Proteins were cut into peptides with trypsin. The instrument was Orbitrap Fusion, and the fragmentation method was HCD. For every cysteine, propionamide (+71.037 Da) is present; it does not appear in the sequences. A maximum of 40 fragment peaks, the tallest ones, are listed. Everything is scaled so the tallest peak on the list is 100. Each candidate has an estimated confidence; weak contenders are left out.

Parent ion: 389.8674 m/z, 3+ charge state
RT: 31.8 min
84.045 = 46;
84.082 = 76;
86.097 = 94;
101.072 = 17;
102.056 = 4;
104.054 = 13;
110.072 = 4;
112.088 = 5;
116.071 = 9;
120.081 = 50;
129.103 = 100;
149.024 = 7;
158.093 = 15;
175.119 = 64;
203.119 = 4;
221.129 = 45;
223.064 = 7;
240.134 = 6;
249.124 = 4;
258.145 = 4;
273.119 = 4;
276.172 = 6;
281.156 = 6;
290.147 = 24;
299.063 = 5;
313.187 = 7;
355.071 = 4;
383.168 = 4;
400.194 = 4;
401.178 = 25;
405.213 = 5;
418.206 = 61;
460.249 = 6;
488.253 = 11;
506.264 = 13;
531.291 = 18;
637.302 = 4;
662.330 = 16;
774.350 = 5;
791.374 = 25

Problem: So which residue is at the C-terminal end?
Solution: Arginine (R).

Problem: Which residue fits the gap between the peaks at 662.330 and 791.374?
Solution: Difference 129.044, in line with glutamate (E) (residue mass 129.043).

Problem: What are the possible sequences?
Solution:
#1 TFKEMLQDR | 99%

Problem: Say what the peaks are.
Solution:
ion	m/z
Imm-E-H2O	84.045
Imm-K-NH3	84.082
Imm-L/I	86.097
Imm-Q	101.072
Imm-E	102.056
Imm-M	104.054
Imm-R-NH3	112.088
Imm-F	120.081
y1-NH3	158.093
y1	175.119
a2	221.129
internal-KE-H2O	240.134
b2	249.124
internal-KE	258.145
y2-NH3	273.119
internal-FK	276.172
y2	290.147
y3-H2O	400.194
y3-NH3	401.178
internal-FKE	405.213
y3	418.206
b4-H2O	488.253
b4	506.264
y4	531.291
b5	637.302
y5	662.330
y6-NH3	774.350
y6	791.374

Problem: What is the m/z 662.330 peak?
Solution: At m/z 662.330: y5, corresponding to the last 5 residues (MLQDR), charge 1+.